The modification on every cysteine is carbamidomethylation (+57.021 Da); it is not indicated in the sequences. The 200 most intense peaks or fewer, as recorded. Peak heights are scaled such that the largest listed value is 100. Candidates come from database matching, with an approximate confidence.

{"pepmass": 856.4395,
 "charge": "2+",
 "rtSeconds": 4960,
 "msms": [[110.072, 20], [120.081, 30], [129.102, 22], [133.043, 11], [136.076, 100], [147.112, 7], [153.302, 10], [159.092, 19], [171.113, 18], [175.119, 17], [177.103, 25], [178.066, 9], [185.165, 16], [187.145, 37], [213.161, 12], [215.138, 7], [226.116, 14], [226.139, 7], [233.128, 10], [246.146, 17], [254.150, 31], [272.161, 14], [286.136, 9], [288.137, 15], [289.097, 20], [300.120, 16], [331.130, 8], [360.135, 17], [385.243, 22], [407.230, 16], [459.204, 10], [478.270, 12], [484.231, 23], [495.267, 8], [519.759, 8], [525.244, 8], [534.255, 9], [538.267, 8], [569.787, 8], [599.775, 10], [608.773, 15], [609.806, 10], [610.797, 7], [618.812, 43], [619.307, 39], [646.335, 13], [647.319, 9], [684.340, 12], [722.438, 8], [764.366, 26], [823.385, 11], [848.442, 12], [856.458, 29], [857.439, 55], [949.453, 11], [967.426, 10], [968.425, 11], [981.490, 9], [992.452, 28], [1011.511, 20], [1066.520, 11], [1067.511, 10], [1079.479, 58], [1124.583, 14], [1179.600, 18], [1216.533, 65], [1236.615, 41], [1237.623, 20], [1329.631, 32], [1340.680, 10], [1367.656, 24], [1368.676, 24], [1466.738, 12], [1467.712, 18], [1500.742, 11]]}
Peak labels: 618.812 b12 2+ | 1236.615 b12 | 1367.656 b13 | 484.231 b9 2+ | 289.097 b2 | 1237.623 b12 isotope | 110.072 immonium H | 1179.600 b11 | 360.135 b3 | 246.146 y3 | 288.137 internal GMV | 1466.738 b14 | 684.340 b13 2+ | 1066.520 b10 | 949.453 b9-H2O | 133.043 a1 | 968.425 b9 isotope | 823.385 b7 | 609.806 b12-H2O 2+ | 459.204 b4 | 967.426 b9 | 525.244 b10-NH3 2+
First choice: CQAVQVHGSVLGMVIGG, 99%
Mods: only the fixed ones
Monoisotopic mass: 1710.8545 Da
Mass error: +5.8 ppm
Bond coverage: 10 of 16
Protein: Meprin A subunit alpha (MEP1A, Q16819)
Peptide ends: one end was not made by the enzyme
Order not shown by the fragments: C1-Q2, Q5-H7, G8-S9, I15-G17

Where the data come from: Organism: Homo sapiens. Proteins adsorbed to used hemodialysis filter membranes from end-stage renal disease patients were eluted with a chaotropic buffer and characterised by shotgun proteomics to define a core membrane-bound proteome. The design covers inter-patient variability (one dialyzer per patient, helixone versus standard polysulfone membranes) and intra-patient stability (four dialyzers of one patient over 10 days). Experimental condition: material: hemodialysis membrane eluate; clinical group: end stage renal disease; treatment: hemodialysis; extract: chaotropic buffer elution; time: day 5; method: Orbitrap Exploris 480 with FAIMS. Digestion protease: trypsin. Peptide fragmentation: HCD.